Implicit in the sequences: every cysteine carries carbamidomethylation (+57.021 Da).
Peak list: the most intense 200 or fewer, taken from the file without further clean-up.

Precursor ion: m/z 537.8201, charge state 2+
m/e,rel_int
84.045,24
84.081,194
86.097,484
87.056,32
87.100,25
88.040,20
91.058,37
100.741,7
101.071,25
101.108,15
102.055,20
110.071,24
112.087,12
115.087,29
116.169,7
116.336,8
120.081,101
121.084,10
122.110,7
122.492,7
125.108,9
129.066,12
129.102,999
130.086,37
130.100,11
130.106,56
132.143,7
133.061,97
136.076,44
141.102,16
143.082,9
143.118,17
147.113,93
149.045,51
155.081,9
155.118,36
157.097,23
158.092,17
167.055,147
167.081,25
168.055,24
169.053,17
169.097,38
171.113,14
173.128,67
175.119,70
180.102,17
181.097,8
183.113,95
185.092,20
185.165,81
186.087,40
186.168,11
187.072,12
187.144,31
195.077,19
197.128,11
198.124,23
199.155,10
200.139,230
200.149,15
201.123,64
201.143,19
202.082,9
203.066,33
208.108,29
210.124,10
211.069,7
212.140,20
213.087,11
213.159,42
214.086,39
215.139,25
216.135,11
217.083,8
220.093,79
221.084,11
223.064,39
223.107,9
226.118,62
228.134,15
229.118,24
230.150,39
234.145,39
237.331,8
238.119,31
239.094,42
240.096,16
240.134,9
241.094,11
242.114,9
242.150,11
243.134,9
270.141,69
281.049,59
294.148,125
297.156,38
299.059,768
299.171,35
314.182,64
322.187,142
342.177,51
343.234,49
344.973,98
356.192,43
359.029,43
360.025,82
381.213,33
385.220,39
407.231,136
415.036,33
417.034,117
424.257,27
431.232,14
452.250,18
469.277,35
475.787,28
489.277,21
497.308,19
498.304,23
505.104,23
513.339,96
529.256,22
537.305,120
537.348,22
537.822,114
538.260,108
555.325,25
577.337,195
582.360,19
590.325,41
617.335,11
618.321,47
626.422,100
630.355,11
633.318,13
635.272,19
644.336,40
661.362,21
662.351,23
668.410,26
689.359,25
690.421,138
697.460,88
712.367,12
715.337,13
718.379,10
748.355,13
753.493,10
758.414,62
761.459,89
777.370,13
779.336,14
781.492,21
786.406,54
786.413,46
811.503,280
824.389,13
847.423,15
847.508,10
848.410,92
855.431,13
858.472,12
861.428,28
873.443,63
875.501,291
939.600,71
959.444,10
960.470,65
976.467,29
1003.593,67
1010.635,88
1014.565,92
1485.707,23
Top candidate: AKNALGILM(ox)K
Match probability: 99%
Mods: oxidation on M9; Molecular formula: C47H87N13O13S; Theoretical neutral mass: 1073.6267 Da; Error: -1.0 ppm; Matched intensity: 47%; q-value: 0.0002
Ion assignments: [(84.081, "Imm-K-NH3"), (86.097, "Imm-L/I"), (87.056, "Imm-N"), (87.100, "Imm-L/I isotope"), (101.108, "Imm-K"), (129.102, "y_1-H2O"), (130.086, "y_1-NH3"), (130.106, "y_1-H2O isotope"), (147.113, "y_1"), (183.113, "b_2-NH3"), (200.139, "b_2"), (201.143, "b_2 isotope"), (230.150, "y_2-CH4SO"), (242.150, "int ALG"), (294.148, "y_2"), (297.156, "b_3-NH3"), (299.171, "int NAL"), (314.182, "b_3"), (343.234, "y_3-CH4SO"), (356.192, "int NALG"), (385.220, "b_4"), (407.231, "y_3"), (431.232, "int GILM(ox)"), (498.304, "b_5"), (513.339, "y_5-CH4SO"), (537.822, "prec++"), (555.325, "b_6"), (577.337, "y_5"), (626.422, "y_6-CH4SO"), (668.410, "b_7"), (690.421, "y_6"), (697.460, "y_7-CH4SO"), (753.493, "a_8"), (761.459, "y_7"), (781.492, "b_8"), (811.503, "y_8-CH4SO"), (858.472, "y_8-NH3"), (875.501, "y_8"), (939.600, "y_9-CH4SO"), (1003.593, "y_9")]

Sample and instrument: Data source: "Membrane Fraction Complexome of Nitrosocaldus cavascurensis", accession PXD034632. The sample comes from Candidatus Nitrosocaldus cavascurensis. Recorded for this sample: material: cell membrane fraction; medium: freshwater medium with 1 mM ammonium chloride and 1 mM pyruvate; setting: bioreactor batch culture at 68 °C, pH 7.0; extract: n-dodecyl-beta-D-maltoside solubilized membrane proteins, blue-native PAGE gel bands. Proteolytic enzyme: trypsin. Run on Q Exactive HF. The software merged each recognised isotope cluster into one peak at charge 1.